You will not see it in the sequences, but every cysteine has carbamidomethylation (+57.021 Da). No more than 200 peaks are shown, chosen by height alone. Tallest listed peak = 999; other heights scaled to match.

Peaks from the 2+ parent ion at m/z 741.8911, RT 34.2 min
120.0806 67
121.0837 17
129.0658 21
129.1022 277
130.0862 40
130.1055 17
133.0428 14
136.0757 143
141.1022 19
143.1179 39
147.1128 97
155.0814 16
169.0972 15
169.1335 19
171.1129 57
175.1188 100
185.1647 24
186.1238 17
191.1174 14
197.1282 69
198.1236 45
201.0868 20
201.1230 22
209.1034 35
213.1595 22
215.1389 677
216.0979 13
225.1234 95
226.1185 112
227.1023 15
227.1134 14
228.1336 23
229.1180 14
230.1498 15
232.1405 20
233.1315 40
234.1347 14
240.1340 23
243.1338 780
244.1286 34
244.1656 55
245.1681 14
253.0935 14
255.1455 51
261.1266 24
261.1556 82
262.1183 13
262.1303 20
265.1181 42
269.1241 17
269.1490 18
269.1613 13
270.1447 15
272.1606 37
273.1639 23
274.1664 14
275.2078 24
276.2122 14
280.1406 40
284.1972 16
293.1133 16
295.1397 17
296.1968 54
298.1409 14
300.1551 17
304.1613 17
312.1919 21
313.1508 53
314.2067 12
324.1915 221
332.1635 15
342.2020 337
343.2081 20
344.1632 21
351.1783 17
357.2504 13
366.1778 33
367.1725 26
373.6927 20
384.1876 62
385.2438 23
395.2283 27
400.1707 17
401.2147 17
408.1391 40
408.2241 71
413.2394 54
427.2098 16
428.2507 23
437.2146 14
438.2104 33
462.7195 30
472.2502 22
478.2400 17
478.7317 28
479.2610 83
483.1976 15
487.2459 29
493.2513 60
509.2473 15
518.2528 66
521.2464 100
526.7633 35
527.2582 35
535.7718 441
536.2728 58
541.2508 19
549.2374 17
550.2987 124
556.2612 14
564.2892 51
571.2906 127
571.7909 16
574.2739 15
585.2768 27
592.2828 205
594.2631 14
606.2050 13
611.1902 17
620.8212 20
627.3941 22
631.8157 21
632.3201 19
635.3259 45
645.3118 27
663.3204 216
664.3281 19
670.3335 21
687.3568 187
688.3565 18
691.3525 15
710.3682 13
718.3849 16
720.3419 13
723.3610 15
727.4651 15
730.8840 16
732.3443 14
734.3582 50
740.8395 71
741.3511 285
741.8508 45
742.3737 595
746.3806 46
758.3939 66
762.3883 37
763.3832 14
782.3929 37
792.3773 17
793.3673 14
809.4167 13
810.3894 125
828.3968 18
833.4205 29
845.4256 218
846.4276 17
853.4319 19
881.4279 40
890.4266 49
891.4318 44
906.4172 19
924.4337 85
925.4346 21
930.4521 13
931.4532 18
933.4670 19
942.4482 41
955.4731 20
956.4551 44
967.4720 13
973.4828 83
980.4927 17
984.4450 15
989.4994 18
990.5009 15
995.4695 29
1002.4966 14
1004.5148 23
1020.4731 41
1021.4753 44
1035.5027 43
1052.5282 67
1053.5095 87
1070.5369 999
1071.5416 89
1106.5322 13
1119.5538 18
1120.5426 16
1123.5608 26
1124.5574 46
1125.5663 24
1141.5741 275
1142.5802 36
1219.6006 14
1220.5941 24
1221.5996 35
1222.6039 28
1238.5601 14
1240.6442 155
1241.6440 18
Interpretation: EIVAPQSAHAAFNK - 0.99
PTMs: none
Calculated monoisotopic mass: 1481.7627 Da
Protein's organism: Homo sapiens
Observed mass: 1481.768 Da
Identified fragments: [(147.11, "y1"), (261.16, "y2"), (408.22, "y3"), (479.26, "y4"), (550.30, "y5"), (687.36, "y6"), (758.39, "y7"), (845.43, "y8"), (973.48, "y9"), (487.25, "y9^2"), (1070.54, "y10"), (535.77, "y10^2"), (1141.57, "y11"), (571.29, "y11^2"), (1240.64, "y12"), (620.82, "y12^2"), (243.13, "b2"), (342.20, "b3"), (413.24, "b4"), (1004.51, "b10"), (129.10, "y1-H2O"), (130.09, "y1-NH3"), (244.13, "y2-NH3"), (670.33, "y6-NH3"), (828.40, "y8-NH3"), (955.47, "y9-H2O"), (956.46, "y9-NH3"), (478.24, "y9-H2O^2"), (478.73, "y9-NH3^2"), (1052.53, "y10-H2O"), (1053.51, "y10-NH3"), (526.76, "y10-H2O^2"), (527.26, "y10-NH3^2"), (1123.56, "y11-H2O"), (1124.56, "y11-NH3"), (225.12, "b2-H2O"), (324.19, "b3-H2O"), (395.23, "b4-H2O"), (215.14, "a2"), (314.21, "a3"), (385.24, "a4"), (141.10, "internal-AP-CO"), (143.12, "internal-VA-CO"), (169.10, "internal-AP"), (171.11, "internal-VA"), (185.16, "internal-IV-CO"), (198.12, "internal-PQ-CO"), (209.10, "internal-AH"), (213.16, "internal-IV"), (216.10, "internal-QS"), (226.12, "internal-PQ"), (262.12, "internal-FN"), (280.14, "internal-AHA"), (284.20, "internal-IVA"), (295.14, "internal-PQS-H2O"), (313.15, "internal-PQS"), (351.18, "internal-AHAA"), (367.17, "internal-SAHA"), (384.19, "internal-APQS"), (427.21, "internal-HAAF"), (521.25, "internal-PQSAH"), (592.28, "internal-PQSAHA"), (120.08, "immonium F"), (121.08, "immonium F+i"), (130.11, "y1-H2O+i"), (343.21, "b3+i"), (536.27, "y10^2+i"), (571.79, "y11^2+i"), (688.36, "y6+i"), (846.43, "y8+i"), (1071.54, "y10+i"), (1125.57, "y11-NH3+i"), (1142.58, "y11+i"), (1241.64, "y12+i")]

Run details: The sample derives from Homo sapiens. Tandem mass spectra were obtained by HCD.